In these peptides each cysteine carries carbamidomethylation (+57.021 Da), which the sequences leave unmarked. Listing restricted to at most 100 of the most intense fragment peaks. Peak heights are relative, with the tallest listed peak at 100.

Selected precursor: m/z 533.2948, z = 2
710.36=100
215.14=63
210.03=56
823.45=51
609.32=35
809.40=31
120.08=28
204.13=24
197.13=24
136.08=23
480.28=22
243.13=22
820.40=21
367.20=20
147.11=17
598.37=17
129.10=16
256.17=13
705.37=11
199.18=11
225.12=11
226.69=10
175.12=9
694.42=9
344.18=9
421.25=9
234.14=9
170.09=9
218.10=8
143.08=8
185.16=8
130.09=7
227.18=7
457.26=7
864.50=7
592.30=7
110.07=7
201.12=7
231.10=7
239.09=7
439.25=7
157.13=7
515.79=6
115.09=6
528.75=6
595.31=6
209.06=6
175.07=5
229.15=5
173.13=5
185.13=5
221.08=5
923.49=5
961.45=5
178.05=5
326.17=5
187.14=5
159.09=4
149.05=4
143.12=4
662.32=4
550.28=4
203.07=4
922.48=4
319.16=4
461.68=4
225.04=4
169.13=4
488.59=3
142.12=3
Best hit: ELLTELYGK
Estimated confidence: 99%
PTMs: none | Calculated monoisotopic mass: 1064.5754 Da | Explained intensity: 51% | Backbone bonds with an ion: 7 of 8 | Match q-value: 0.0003 | Protein match: Phosphorylase b kinase regulatory subunit alpha, skeletal muscle isoform (PHKA1, P46020) | Position in protein: 808-816 | Observed mass: 1064.575 Da | Order taken from the database: E1-L2
Fragment assignments:
m/z 129.10: y1-H2O
m/z 130.09: y1-NH3
m/z 136.08: imm. Y
m/z 147.11: y1
m/z 199.18: int LL-CO
m/z 204.13: y2
m/z 215.14: a2
m/z 225.12: b2-H2O
m/z 227.18: int LL
m/z 231.10: int TE
m/z 243.13: b2
m/z 344.18: int LTE
m/z 367.20: y3
m/z 439.25: b4-H2O
m/z 457.26: b4
m/z 480.28: y4
m/z 592.30: y5-NH3
m/z 609.32: y5
m/z 710.36: y6
m/z 823.45: y7

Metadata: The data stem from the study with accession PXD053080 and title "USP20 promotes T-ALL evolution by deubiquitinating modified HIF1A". Organism(s): Homo sapiens. Sample conditions: material: cell lysate immunoprecipitate; genotype: USP20-Flag overexpression; treatment: control IgG pull-down. Digestion protease: trypsin. Instrument | Orbitrap Exploris 480. Fragment peaks have been charge-reduced to 1+ wherever their charge could be determined.